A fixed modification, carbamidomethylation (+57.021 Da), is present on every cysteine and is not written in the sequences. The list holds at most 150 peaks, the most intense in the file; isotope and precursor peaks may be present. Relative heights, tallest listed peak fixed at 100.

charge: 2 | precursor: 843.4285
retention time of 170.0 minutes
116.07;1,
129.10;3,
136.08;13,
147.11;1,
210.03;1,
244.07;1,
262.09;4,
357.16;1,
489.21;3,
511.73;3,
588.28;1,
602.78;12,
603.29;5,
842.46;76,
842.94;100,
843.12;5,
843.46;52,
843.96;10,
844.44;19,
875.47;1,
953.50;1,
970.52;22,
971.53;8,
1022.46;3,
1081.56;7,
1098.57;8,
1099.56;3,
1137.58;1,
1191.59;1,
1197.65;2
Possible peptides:
  CTLNVQPEDLANALK - high
Modified residues: only the fixed ones | Backbone bonds with an ion: 5 of 14 | Protein match: Sel1 repeat family protein (PP_4785, Q88DN9) | Position in protein: 37-51 | Neutral mass: 1684.842 Da
Fragment assignments: 129.10 y1-H2O, 147.11 y1, 244.07 b2-H2O, 262.09 b2, 357.16 b3-H2O, 489.21 b4, 588.28 b5, 953.50 y9-NH3, 970.52 y9, 971.53 y9 isotope, 1081.56 y10-NH3, 1098.57 y10, 1197.65 y11

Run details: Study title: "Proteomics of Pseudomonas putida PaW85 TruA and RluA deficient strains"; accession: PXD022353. The sample was prepared from Pseudomonas putida KT2440. Conditions of this sample: strain: PaW85 (KT2440 isogenic); material: whole cells; genotype: rluA deletion; medium: M9 glucose + casamino acids; time: mid-log phase. The protein sample was treated with trypsin for digestion. Instrument of acquisition: LTQ Orbitrap XL.